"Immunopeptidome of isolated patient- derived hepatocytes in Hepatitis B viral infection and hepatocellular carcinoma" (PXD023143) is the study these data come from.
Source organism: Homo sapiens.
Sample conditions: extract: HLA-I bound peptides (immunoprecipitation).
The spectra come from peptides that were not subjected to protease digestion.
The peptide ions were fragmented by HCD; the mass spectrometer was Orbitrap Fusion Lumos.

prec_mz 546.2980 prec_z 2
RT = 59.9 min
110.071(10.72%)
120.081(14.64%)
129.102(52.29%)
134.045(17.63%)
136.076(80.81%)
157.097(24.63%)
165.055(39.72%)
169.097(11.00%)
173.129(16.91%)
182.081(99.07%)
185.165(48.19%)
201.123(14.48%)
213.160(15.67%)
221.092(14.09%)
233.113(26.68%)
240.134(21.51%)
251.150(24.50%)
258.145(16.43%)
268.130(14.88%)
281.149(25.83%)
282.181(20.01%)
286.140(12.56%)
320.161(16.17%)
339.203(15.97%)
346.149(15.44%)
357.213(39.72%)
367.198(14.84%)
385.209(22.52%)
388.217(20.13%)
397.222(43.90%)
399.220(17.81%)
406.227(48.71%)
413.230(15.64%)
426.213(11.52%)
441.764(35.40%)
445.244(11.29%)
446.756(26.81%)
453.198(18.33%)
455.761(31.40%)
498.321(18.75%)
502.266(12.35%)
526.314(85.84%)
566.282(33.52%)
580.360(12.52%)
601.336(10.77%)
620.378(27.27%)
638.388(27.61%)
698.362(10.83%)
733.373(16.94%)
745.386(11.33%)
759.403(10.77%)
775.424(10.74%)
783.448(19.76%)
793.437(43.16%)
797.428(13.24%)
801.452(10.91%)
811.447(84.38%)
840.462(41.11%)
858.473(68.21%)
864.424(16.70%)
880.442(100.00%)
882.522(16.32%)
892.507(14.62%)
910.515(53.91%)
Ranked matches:
1. KFHIPSTVY - 0.99
PTMs: none
Chemical formula: C53H78N12O13
Monoisotopic mass: 1090.5811 Da
Matched intensity: 45%
Backbone bonds with an ion: 4 of 8
Protein match: Leukocyte immunoglobulin-like receptor subfamily B member 5 (LILRB5, O75023)
Position in protein: 82-90
Observed mass: 1090.581 Da
Order taken from the database: K1-H3, P5-T7
Fragment assignments: imm. H (110.071) | imm. F (120.081) | imm. Y (136.076) | y1 (182.081) | int. PST-H2O (268.130) | y2 (281.149) | int. PST (286.140) | int. PSTV (385.209) | b7-H2O(2+) (397.222) | b7(2+) (406.227) | b3 (413.230) | b8-H2O(2+) (446.756) | b8(2+) (455.761) | a4 (498.321) | b4 (526.314) | y5 (566.282) | a7 (783.448) | b7-H2O (793.437) | b7 (811.447) | a8 (882.522) | b8-H2O (892.507) | b8 (910.515)